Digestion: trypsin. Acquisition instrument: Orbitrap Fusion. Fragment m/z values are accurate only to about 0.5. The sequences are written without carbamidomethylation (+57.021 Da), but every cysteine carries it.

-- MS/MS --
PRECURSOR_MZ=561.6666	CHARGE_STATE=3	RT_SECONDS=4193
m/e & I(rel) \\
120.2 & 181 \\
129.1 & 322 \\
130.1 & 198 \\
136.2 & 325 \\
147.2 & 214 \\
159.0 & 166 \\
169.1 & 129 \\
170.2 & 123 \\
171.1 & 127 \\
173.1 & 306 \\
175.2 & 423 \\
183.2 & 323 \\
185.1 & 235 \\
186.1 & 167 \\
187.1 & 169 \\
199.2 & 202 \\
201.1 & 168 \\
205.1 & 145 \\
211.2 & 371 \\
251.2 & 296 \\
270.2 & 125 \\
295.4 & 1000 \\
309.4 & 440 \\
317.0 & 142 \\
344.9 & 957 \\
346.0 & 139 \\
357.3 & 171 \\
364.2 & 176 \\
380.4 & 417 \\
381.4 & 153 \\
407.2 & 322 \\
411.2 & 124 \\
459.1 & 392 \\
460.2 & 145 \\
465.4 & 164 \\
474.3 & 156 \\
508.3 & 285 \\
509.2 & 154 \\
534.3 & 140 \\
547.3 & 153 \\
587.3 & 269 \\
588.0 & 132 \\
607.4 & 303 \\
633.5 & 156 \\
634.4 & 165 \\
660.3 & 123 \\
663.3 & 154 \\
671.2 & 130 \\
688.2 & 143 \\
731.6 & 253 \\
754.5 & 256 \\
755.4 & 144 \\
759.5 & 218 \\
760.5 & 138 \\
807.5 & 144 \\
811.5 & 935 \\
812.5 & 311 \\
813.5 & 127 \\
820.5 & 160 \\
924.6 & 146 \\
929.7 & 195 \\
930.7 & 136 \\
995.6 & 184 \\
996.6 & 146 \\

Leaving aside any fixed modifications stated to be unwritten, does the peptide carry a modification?
No modification to report.

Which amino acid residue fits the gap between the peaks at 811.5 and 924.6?
It works out to 113.1, which fits leucine or isoleucine (L/I) (residue mass 113.1).

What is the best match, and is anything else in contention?
LRHPLAALGFVYGLR
How sure: 99%

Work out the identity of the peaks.
y1 175.2, y3++ 173.1, y4 508.3, y5 607.4, y6 754.5, y7 811.5, y8 924.6, y9 995.6, b2 270.2, b3 407.2, b5++ 309.4, b6++ 344.9, b7 759.5, b7++ 380.4, b9 929.7, b9++ 465.4, immonium F 120.2, immonium Y 136.2, y6 iso1 755.4, b7 iso1 760.5, y7 iso1 812.5, b9 iso1 930.7, y9 iso1 996.6

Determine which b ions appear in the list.
b2, b3, b5, b6, b7 and b9.

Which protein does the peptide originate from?
Restriction endonuclease (MSMEG_3214, A0QX90), residues 189 to 203.

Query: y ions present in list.
y1, y3, y4, y5, y6, y7, y8 and y9.